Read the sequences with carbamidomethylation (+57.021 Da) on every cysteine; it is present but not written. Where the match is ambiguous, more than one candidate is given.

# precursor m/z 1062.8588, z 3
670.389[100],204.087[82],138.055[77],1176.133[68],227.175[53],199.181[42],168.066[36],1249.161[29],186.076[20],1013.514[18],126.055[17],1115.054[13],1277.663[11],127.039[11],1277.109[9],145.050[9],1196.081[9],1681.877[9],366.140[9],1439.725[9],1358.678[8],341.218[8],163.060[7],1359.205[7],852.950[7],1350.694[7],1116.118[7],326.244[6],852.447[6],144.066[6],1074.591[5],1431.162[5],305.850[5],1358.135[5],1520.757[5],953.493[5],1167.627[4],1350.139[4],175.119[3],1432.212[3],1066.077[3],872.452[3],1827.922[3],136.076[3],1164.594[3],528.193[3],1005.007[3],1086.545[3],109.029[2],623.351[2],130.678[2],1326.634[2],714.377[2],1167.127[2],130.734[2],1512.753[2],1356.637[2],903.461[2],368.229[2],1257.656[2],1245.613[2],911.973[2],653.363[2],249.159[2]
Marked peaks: y1 +R at 175.119; y6 at 670.389; y8 +SD at 872.452; y16(2+) at 911.973; b2 +II at 227.175; b3 +V at 326.244; y3-17 at 368.229; y6-17 at 653.363; y16-17(2+) at 903.461; a2 at 199.181; ox HexNAc fragment at 138.055; ox HexNAc fragment at 144.066; ox HexNAc-2H2O at 168.066; ox HexNAc-H2O at 186.076; ox HexNAc at 204.087; ox HexHexNAc at 366.140; ox Hex2HexNAc at 528.193; Y0(2+) at 1074.591; Y1(2+) at 1176.133; Y1+Fuc(2+) at 1249.161; Y2(2+) at 1277.663; Y2+Fuc(2+) at 1350.694; Y4(2+) at 1439.725; Y5(2+) at 1520.757
Peptide: IIVPLNNREN[Glycan:HexNAc2Hex3Fuc1]ISDPTSPLR
P(correct): 0.90
Chemical formula: C133H224N30O59
Monoisotopic mass: 3185.5450 Da
Precursor mass error: +3.0 ppm
Intensity explained: 72%
From protein: Immunoglobulin J chain (JCHAIN, P01591)
Position in protein: 62-80
Protein's organism: Homo sapiens
Precursor neutral mass: 3185.555 Da

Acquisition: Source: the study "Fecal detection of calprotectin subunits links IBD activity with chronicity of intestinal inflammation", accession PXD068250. The sample was sourced from Homo sapiens. Enzyme used for proteolysis: trypsin. Peptides were fragmented with HCD and the spectra were recorded on Orbitrap Eclipse.